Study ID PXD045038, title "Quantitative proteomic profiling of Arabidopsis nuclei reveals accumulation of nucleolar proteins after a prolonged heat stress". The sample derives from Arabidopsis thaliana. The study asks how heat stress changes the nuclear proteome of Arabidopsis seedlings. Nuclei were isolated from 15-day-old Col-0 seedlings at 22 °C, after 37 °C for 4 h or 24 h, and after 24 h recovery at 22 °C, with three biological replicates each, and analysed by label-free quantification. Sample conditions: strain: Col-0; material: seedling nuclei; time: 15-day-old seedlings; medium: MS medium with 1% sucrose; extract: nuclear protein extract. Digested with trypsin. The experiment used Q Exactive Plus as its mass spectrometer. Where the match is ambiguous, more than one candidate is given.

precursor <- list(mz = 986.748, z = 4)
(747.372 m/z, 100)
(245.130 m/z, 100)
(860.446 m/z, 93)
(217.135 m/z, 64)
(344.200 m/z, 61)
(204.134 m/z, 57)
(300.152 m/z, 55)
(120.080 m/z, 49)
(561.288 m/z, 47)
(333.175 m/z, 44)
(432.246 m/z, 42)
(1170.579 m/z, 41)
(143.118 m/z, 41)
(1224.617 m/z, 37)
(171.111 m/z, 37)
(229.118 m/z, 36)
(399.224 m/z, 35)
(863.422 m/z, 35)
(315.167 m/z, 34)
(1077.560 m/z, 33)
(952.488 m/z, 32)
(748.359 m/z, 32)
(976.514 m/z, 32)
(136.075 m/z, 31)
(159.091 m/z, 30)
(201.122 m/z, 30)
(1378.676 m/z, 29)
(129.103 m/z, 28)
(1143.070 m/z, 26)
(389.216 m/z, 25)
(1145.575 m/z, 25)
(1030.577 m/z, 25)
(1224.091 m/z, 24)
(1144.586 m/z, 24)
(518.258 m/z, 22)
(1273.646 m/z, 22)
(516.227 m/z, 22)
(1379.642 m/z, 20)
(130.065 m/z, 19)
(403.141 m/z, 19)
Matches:
- MLVYQDLLTGDELLSDSFPYKEIENGILWEVEGK [99%]
Modified residues: none; Chemical formula: C180H275N39O58S; Calculated monoisotopic mass: 3942.9489 Da; Bond coverage: 17 of 33; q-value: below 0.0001
Marked peaks: Imm-F at 120.080; y1-H2O at 129.103; Imm-Y at 136.075; internal-GI-CO at 143.118; Imm-W at 159.091; internal-GI at 171.111; internal-LS at 201.122; y2 at 204.134; a2 at 217.135; internal-DL at 229.118; b2 at 245.130; y3-H2O at 315.167; y3 at 333.175; b3 at 344.200; internal-PYK at 389.216; y4 at 432.246; internal-PYKE at 518.258; y5 at 561.288; y6 at 747.372; y7 at 860.446; b7 at 863.422; y16 2+ at 952.488; b8 at 976.514; y9 at 1030.577; b9 at 1077.560; y10 at 1144.586; y20 2+ at 1170.579; y11 at 1273.646; b12 at 1378.676